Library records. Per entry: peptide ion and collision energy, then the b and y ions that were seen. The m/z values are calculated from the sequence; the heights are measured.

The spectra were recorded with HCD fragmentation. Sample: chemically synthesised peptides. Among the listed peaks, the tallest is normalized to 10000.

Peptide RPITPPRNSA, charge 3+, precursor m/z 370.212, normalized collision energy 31
#1 254.161:4497 (b2+)
#2 321.172:1157 (y6++)
#3 367.245:5527 (b3+)
#4 447.231:1074 (y4+)
#5 468.293:2593 (b4+)
#6 544.284:10000 (y5+)
#7 641.337:6177 (y6+)

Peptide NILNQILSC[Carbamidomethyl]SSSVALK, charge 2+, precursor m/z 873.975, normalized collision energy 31
#1 147.113:1017 (y1+)
#2 228.134:6274 (b2+)
#3 260.197:915 (y2+)
#4 331.234:1870 (y3+)
#5 341.218:3237 (b3+)
#6 430.302:710 (y4+)
#7 455.261:1187 (b4+)
#8 517.334:692 (y5+)
#9 583.320:2152 (b5+)
#10 604.366:673 (y6+)
#11 691.398:1288 (y7+)
#12 696.404:1177 (b6+)
#13 809.488:154 (b7+)
#14 851.429:2344 (y8+)
#15 938.461:7456 (y9+)
#16 1051.545:10000 (y10+)
#17 1164.629:3572 (y11+)
#18 1292.688:1361 (y12+)
#19 1406.731:2766 (y13+)
#20 1519.815:1001 (y14+)

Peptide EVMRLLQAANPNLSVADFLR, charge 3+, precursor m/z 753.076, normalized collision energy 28
#1 175.119:598 (y1+)
#2 229.118:320 (b2+)
#3 288.203:255 (y2+)
#4 435.271:1315 (y3+)
#5 435.747:1971 (b7++)
#6 471.265:3618 (b8++)
#7 506.784:1159 (b9++)
#8 516.260:291 (b4+)
#9 550.298:1428 (y4+)
#10 563.805:1019 (b10++)
#11 566.311:10000 (y10++)
#12 612.332:858 (b11++)
#13 621.336:5098 (y5+)
#14 623.333:1311 (y11++)
#15 629.344:350 (b5+)
#16 669.353:418 (b12++)
#17 694.370:104 (y13++)
#18 720.404:3447 (y6+)
#19 725.895:1990 (b13++)
#20 742.428:1967 (b6+)
#21 758.399:105 (y14++)
#22 769.411:164 (b14++)
#23 807.436:7729 (y7+)
#24 854.464:111 (b16++)
#25 870.487:1954 (b7+)
#26 871.483:782 (y16++)
#27 920.520:2639 (y8+)
#28 941.524:1553 (b8+)
#29 1012.561:3398 (b9+)
#30 1034.563:1346 (y9+)
#31 1126.604:6890 (b10+)
#32 1131.616:4800 (y10+)
#33 1245.659:1030 (y11+)
#34 1316.696:228 (y12+)
#35 1337.699:238 (b12+)
#36 1450.783:80 (b13+)

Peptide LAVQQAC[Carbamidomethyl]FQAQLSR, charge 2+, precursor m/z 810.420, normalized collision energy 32
#1 175.119:1211 (y1+)
#2 185.128:4253 (b2+)
#3 262.151:2290 (y2+)
#4 284.197:979 (b3+)
#5 375.235:2007 (y3+)
#6 412.255:653 (b4+)
#7 503.294:1576 (y4+)
#8 540.314:920 (b5+)
#9 574.331:3418 (y5+)
#10 611.351:371 (b6+)
#11 702.389:3459 (y6+)
#12 849.458:4258 (y7+)
#13 1009.488:7339 (y8+)
#14 1080.526:10000 (y9+)
#15 1208.584:8149 (y10+)
#16 1336.643:2751 (y11+)
#17 1435.711:318 (y12+)

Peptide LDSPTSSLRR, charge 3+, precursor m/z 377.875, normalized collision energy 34
#1 175.119:2871 (y1+)
#2 229.118:1458 (b2+)
#3 309.688:695 (y5++)
#4 360.212:1288 (y6++)
#5 408.738:4758 (y7++)
#6 452.254:10000 (y8++)
#7 509.767:4250 (y9++)
#8 618.368:791 (y5+)
#9 719.416:612 (y6+)

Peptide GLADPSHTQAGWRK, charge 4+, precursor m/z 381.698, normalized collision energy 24
#1 147.113:860 (y1+)
#2 171.113:1321 (b2+)
#3 309.180:98 (y5++)
#4 357.177:80 (b4+)
#5 373.209:310 (y6++)
#6 389.872:7998 (y10+++)
#7 423.733:345 (y7++)
#8 428.214:1268 (y11+++)
#9 451.893:839 (y12+++)
#10 492.262:1268 (y8++)
#11 535.778:1785 (y9++)
#12 546.315:541 (y4+)
#13 584.305:10000 (y10++)
#14 617.352:797 (y5+)
#15 641.818:682 (y11++)
#16 745.410:301 (y6+)
#17 846.458:368 (y7+)

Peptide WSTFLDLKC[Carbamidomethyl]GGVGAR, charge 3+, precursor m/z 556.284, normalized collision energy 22
#1 175.119:316 (y1+)
#2 274.119:1914 (b2+)
#3 303.178:782 (y3+)
#4 338.663:615 (y7++)
#5 375.166:160 (b3+)
#6 402.246:155 (y4+)
#7 402.711:770 (y8++)
#8 459.253:6475 (y9++)
#9 516.289:1135 (y6+)
#10 516.766:2742 (y10++)
#11 573.308:3538 (y11++)
#12 646.843:3979 (y12++)
#13 676.320:1309 (y7+)
#14 697.366:10000 (y13++)
#15 740.882:7910 (y14++)
#16 750.346:352 (b6+)
#17 804.414:241 (y8+)
#18 1032.526:192 (y10+)

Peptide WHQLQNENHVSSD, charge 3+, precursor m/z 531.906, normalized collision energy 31
#1 134.045:10000 (y1+)
#2 221.077:6631 (y2+)
#3 283.148:1043 (b4++)
#4 324.146:9150 (b2+)
#5 451.186:1879 (y8++)
#6 452.204:7754 (b3+)
#7 565.288:4963 (b4+)
#8 571.757:2399 (y10++)
#9 594.271:7358 (b9++)
#10 643.805:1375 (b10++)
#11 658.279:2428 (y6+)
#12 687.321:939 (b11++)
#13 693.347:1398 (b5+)
#14 704.316:1605 (y12++)
#15 807.390:1082 (b6+)
#16 901.365:2795 (y8+)
#17 1050.475:1644 (b8+)

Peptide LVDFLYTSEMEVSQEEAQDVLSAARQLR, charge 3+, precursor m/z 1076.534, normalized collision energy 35
#1 175.119:2690 (y1+)
#2 213.160:3679 (b2+)
#3 288.203:373 (y2+)
#4 328.187:9399 (b3+)
#5 401.238:163 (y7++)
#6 416.262:718 (y3+)
#7 475.255:2874 (b4+)
#8 507.314:1625 (y9++)
#9 564.828:242 (y10++)
#10 588.339:709 (b5+)
#11 628.857:312 (y11++)
#12 643.400:198 (y5+)
#13 664.376:1646 (y12++)
#14 714.437:207 (y6+)
#15 728.897:1220 (y13++)
#16 793.418:312 (y14++)
#17 801.469:252 (y7+)
#18 852.450:255 (b7+)
#19 857.448:654 (y15++)
#20 900.964:3218 (y16++)
#21 950.498:2922 (y17++)
#22 1013.621:3459 (y9+)
#23 1015.019:2585 (y18++)
#24 1080.539:3594 (y19++)
#25 1145.061:2190 (y20++)
#26 1188.577:5581 (y21++)
#27 1239.100:8218 (y22++)
#28 1320.632:10000 (y23++)
#29 1327.744:552 (y12+)
#30 1377.174:2708 (y24++)
#31 1450.708:1053 (y25++)
#32 1456.787:258 (y13+)
#33 1508.222:2222 (y26++)